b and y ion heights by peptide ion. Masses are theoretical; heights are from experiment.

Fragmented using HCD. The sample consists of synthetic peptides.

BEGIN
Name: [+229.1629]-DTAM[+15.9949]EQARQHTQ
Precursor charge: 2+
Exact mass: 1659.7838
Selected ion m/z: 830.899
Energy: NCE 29
Peak m/z | relative abundance | Ion
:--- | :--- | :---
345.197 | 100 | b1
707.341 | 60 | b10++
757.865 | 60 | b11++
868.438 | 20 | y7
1316.601 | 20 | y11
END

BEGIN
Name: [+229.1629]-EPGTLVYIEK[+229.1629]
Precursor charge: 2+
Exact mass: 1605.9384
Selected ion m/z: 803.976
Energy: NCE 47
Peak m/z | relative abundance | Ion
:--- | :--- | :---
359.213 | 100 | b1
376.276 | 41 | y1
456.266 | 6 | b2
505.318 | 25 | y2
513.287 | 9 | b3
614.335 | 30 | b4
618.402 | 16 | y3
727.419 | 26 | b5
781.466 | 16 | y4
826.487 | 12 | b6
880.534 | 6 | y5
989.551 | 3 | b7
993.618 | 1 | y6
1248.740 | 1 | y9
END

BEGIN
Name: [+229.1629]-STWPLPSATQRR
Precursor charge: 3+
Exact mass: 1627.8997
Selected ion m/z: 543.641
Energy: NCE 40
Peak m/z | relative abundance | Ion
:--- | :--- | :---
175.119 | 26 | y1
280.667 | 2 | y4++
316.185 | 2 | y5++
317.202 | 8 | b1
331.220 | 1 | y2
359.701 | 1 | y6++
408.228 | 23 | y7++
418.250 | 45 | b2
459.279 | 1 | y3
464.770 | 1 | y8++
513.296 | 8 | y9++
604.329 | 100 | b3
606.336 | 5 | y10++
631.363 | 3 | y5
656.860 | 1 | y11++
701.382 | 14 | b4
718.395 | 5 | y6
727.901 | 2 | b11++
814.466 | 9 | b5
815.448 | 26 | y7
911.519 | 3 | b6
928.532 | 2 | y8
1025.585 | 4 | y9
END

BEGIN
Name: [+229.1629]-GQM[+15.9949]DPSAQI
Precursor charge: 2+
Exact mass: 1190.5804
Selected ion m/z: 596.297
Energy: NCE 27
Peak m/z | relative abundance | Ion
:--- | :--- | :---
132.102 | 6 | y1
260.160 | 42 | y2
331.198 | 7 | y3
415.250 | 6 | b2
515.282 | 11 | y5
562.286 | 15 | b3
677.313 | 100 | b4
774.365 | 5 | b5
861.397 | 49 | b6
932.435 | 87 | b7
1060.493 | 14 | b8
END

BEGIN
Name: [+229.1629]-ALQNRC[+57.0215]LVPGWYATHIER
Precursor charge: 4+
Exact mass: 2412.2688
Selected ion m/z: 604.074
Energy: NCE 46
Peak m/z | relative abundance | Ion
:--- | :--- | :---
175.119 | 99 | y1
277.656 | 34 | y4++
301.207 | 36 | b1
304.162 | 28 | y2
328.180 | 12 | y5++
406.751 | 50 | b5++
414.291 | 31 | b2
417.246 | 56 | y3
445.230 | 7 | y7++
486.766 | 68 | b6++
542.350 | 19 | b3
543.308 | 100 | b7++
554.305 | 45 | y4
592.842 | 99 | b8++
641.369 | 20 | b9++
655.352 | 53 | y5
656.393 | 28 | b4
669.879 | 80 | b10++
726.389 | 58 | y6
762.919 | 7 | b11++
889.453 | 21 | y7
1184.677 | 11 | b8
1338.751 | 7 | b10
END

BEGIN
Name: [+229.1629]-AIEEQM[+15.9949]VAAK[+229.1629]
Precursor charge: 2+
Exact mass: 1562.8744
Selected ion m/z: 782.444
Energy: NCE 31
Peak m/z | relative abundance | Ion
:--- | :--- | :---
301.207 | 88 | b1
376.276 | 100 | y1
414.291 | 73 | b2
447.313 | 82 | y2
518.350 | 91 | y3
543.334 | 79 | b3
617.418 | 35 | y4
672.377 | 75 | b4
764.454 | 18 | y5
800.435 | 47 | b5
892.512 | 33 | y6
947.471 | 15 | b6
1021.555 | 33 | y7
1046.539 | 43 | b7
1117.576 | 36 | b8
1150.598 | 40 | y8
1188.613 | 30 | b9
1263.682 | 28 | y9
END

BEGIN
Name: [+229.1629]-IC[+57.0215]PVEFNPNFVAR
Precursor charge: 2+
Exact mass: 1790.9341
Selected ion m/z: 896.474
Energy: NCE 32
Peak m/z | relative abundance | Ion
:--- | :--- | :---
175.119 | 33 | y1
246.156 | 7 | y2
343.254 | 100 | b1
345.224 | 6 | y3
492.293 | 6 | y4
503.285 | 89 | b2
600.338 | 4 | b3
606.336 | 2 | y5
645.336 | 3 | y11++
699.406 | 20 | b4
703.389 | 28 | y6
725.351 | 10 | y12++
817.432 | 15 | y7
828.449 | 37 | b5
964.500 | 36 | y8
975.517 | 19 | b6
1089.560 | 49 | b7
1093.542 | 18 | y9
1192.611 | 6 | y10
1289.664 | 93 | y11
1300.656 | 6 | b9
1447.724 | 4 | b10
1449.694 | 79 | y12
1546.793 | 4 | b11
1617.830 | 10 | b12
END

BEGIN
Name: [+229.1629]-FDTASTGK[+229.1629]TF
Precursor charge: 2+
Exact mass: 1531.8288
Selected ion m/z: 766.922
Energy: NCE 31
Peak m/z | relative abundance | Ion
:--- | :--- | :---
377.239 | 26 | b1
492.266 | 100 | b2
593.313 | 24 | b3
624.392 | 8 | y3
633.858 | 51 | b8++
664.350 | 28 | b4
681.413 | 25 | y4
684.382 | 42 | b9++
751.382 | 23 | b5
782.461 | 26 | y5
852.430 | 16 | b6
869.493 | 42 | y6
909.452 | 8 | b7
940.530 | 33 | y7
1041.578 | 81 | y8
1156.605 | 44 | y9
END